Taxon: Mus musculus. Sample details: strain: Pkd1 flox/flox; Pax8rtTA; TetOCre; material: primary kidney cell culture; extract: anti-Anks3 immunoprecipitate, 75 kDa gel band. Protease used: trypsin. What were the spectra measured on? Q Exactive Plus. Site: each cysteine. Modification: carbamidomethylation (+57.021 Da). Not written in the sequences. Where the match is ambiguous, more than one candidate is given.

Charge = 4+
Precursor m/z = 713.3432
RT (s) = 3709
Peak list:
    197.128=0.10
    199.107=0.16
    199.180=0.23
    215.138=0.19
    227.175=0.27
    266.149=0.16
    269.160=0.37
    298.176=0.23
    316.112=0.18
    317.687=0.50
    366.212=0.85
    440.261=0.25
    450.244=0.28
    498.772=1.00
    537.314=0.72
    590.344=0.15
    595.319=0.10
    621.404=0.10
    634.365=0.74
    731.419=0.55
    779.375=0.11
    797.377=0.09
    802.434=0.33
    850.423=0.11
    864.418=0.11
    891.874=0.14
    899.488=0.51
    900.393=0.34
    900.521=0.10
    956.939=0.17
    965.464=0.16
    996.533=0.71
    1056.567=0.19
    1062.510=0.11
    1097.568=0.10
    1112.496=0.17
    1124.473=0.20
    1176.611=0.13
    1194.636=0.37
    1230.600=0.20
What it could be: {"ADEASEGETPAPTRPEDTPPAPPPPPAR": "weak"}
Peaks accounted for: 266.149 int. PAP; 269.160 y5++; 316.112 b3+; 317.687 y6++; 366.212 y7++; 440.261 y4+; 537.314 y5+; 634.365 y6+; 731.419 y7+